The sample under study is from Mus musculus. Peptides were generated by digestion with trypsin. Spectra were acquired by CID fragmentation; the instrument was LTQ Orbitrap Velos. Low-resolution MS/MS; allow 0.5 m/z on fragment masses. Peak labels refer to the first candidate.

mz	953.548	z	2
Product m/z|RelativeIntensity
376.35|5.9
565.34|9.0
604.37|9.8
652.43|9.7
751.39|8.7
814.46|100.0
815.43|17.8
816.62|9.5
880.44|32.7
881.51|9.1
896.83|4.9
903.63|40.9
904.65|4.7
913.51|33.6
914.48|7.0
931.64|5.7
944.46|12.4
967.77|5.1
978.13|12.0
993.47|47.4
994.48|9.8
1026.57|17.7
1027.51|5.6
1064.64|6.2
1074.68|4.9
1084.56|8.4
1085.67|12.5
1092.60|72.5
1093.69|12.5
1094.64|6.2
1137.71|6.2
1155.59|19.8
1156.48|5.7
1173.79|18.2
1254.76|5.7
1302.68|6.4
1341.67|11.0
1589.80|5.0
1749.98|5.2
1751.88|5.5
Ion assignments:
  376.35 y1
  565.34 b3
  604.37 y2
  652.43 b4
  751.39 b5
  814.46 y4
  815.43 y4 13C
  880.44 b6
  881.51 b6 13C
  913.51 y5
  914.48 y5 13C
  944.46 prec-H2O++
  993.47 b7
  994.48 b7 13C
  1026.57 y6
  1027.51 y6 13C
  1064.64 a8
  1074.68 b8-H2O
  1092.60 b8
  1093.69 b8 13C
  1137.71 y7-H2O
  1155.59 y7
  1156.48 y7 13C
  1254.76 y8
  1302.68 b10
  1341.67 y9
  1589.80 y11
Candidates, best first:
#1 [TMT6plex]-STFSVEIVPIC[Nethylmaleimide]K[TMT6plex] (secure)
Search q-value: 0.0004 | Source protein: 60S ribosomal export protein NMD3 (Nmd3, Q99L48) | Position in protein: 240-251 | Order taken from the database: T2-F3, P9-I10